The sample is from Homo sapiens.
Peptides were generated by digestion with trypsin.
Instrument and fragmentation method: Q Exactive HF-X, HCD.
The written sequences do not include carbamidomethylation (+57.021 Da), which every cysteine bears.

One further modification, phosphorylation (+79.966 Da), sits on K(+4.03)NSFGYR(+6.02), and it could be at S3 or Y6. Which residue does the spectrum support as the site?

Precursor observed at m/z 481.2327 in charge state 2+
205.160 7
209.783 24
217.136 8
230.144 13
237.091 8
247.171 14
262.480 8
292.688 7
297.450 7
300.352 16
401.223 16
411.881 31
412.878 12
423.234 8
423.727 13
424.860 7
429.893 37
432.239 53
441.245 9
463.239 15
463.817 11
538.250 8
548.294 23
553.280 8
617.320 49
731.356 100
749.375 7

Ion evidence (y3 at 401.223 and y4 at 548.294) fits S3, not Y6. The peptide is K(+4.03)NS(+79.97)FGYR(+6.02), with the modification on S3.

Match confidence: almost certain
Ions assigned: y3 401.223; y4 548.294; b2 247.171; y5-H3PO4 617.320; y6-H3PO4 731.356; b2-NH3 230.144; p-H3PO4^2 432.239